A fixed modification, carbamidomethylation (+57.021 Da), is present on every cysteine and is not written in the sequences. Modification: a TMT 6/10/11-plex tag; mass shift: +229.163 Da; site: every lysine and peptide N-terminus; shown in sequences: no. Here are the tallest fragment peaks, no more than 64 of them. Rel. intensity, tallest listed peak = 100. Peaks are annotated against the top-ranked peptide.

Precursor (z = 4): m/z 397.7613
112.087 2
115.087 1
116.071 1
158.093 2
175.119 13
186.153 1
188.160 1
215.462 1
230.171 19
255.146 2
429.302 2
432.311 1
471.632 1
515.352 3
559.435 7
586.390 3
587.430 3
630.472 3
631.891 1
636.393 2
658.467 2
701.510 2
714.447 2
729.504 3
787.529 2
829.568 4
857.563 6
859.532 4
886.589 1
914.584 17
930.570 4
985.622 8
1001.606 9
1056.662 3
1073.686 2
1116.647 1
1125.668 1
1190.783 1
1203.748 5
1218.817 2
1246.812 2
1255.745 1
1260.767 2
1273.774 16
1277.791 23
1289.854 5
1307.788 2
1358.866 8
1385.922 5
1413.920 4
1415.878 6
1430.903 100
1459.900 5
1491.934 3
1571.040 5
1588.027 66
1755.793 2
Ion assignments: 112.087 = imm(R-NH3); 158.093 = y1-NH3+; 175.119 = y1+; 230.171 = tag ion; 515.352 = y2-NH3+; 559.435 = a1+; 586.390 = y3-NH3+; 587.430 = b1+; 630.472 = a2+; 658.467 = b2+; 701.510 = a3+; 714.447 = y5-NH3+; 729.504 = b3+; 829.568 = a5+; 857.563 = b5+; 859.532 = y7+; 886.589 = a6+; 914.584 = b6+; 930.570 = y8+; 985.622 = b7+; 1001.606 = y9+; 1056.662 = b8+; 1385.922 = a9+; 1413.920 = b9+; 1588.027 = prec+
Peptide: KAAGAGAAKR
Confidence: 99%
Calculated mass: 1587.0189 Da | Matched intensity: 48% | Backbone bonds with an ion: 8 of 9 | Taxon: Homo sapiens | Neutral mass: 1587.016 Da

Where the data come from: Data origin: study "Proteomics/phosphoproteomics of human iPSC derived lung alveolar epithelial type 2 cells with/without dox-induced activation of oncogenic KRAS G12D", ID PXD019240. Species of origin: Homo sapiens. Sample details: strain: iPSC line with NKX2-1 GFP and SFTPC tdTomato reporters; material: iPSC-derived alveolar epithelial type 2 cells; genotype: doxycycline-inducible KRAS G12D in AAVS1; extract: whole proteome; tmt mix: doxycycline vs vehicle. The digest was prepared with trypsin. The experiment used Q Exactive HF-X as its mass spectrometer. Note that fragments of known charge are reported as if singly charged.